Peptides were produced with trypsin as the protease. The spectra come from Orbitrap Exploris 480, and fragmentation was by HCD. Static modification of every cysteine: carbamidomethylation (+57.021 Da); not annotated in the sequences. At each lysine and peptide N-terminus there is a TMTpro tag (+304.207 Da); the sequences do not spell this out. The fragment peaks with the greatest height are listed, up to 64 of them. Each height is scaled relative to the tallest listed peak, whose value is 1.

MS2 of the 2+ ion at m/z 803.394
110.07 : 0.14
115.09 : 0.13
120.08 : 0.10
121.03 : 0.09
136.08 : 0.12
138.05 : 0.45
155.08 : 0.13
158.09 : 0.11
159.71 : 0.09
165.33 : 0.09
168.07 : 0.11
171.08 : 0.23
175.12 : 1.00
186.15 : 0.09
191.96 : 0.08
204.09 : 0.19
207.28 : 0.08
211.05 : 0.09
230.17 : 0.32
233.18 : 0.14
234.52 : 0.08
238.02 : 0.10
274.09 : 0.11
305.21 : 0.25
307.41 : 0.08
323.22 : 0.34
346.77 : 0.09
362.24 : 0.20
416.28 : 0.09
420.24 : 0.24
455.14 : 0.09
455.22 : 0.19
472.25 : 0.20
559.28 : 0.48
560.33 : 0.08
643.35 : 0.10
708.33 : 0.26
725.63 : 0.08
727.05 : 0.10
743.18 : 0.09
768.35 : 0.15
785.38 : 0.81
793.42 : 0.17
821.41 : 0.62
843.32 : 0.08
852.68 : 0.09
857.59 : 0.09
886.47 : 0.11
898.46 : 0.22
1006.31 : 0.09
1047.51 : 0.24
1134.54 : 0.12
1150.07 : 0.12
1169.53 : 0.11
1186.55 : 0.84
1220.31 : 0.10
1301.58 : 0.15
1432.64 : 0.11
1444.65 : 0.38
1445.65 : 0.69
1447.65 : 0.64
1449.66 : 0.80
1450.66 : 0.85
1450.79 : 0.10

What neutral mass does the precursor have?
It is 1604.773 Da, since (m/z − 1.00728) × 2 gives that value.

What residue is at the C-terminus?
R = arginine.

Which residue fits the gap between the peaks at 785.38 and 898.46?
The difference is 113.08, which corresponds to leucine or isoleucine (L/I), residue mass 113.08.

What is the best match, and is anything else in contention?
  DCQLPESPAER | very high, 99%

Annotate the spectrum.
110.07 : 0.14 none
115.09 : 0.13 none
120.08 : 0.10 none
121.03 : 0.09 none
136.08 : 0.12 none
138.05 : 0.45 none
155.08 : 0.13 none
158.09 : 0.11 y1-NH3
159.71 : 0.09 none
165.33 : 0.09 none
168.07 : 0.11 none
171.08 : 0.23 none
175.12 : 1.00 y1
186.15 : 0.09 none
191.96 : 0.08 none
204.09 : 0.19 none
207.28 : 0.08 none
211.05 : 0.09 none
230.17 : 0.32 none
233.18 : 0.14 none
234.52 : 0.08 none
238.02 : 0.10 none
274.09 : 0.11 none
305.21 : 0.25 cleaved tag
307.41 : 0.08 none
323.22 : 0.34 none
346.77 : 0.09 none
362.24 : 0.20 none
416.28 : 0.09 none
420.24 : 0.24 b1
455.14 : 0.09 none
455.22 : 0.19 y4-NH3
472.25 : 0.20 y4
559.28 : 0.48 y5
560.33 : 0.08 none
643.35 : 0.10 none
708.33 : 0.26 b3
725.63 : 0.08 none
727.05 : 0.10 none
743.18 : 0.09 none
768.35 : 0.15 y7-NH3
785.38 : 0.81 y7
793.42 : 0.17 a4
821.41 : 0.62 b4
843.32 : 0.08 none
852.68 : 0.09 none
857.59 : 0.09 none
886.47 : 0.11 none
898.46 : 0.22 y8
1006.31 : 0.09 none
1047.51 : 0.24 b6
1134.54 : 0.12 b7
1150.07 : 0.12 none
1169.53 : 0.11 y10-NH3
1186.55 : 0.84 y10
1220.31 : 0.10 none
1301.58 : 0.15 none
1432.64 : 0.11 none
1444.65 : 0.38 none
1445.65 : 0.69 none
1447.65 : 0.64 none
1449.66 : 0.80 none
1450.66 : 0.85 none
1450.79 : 0.10 none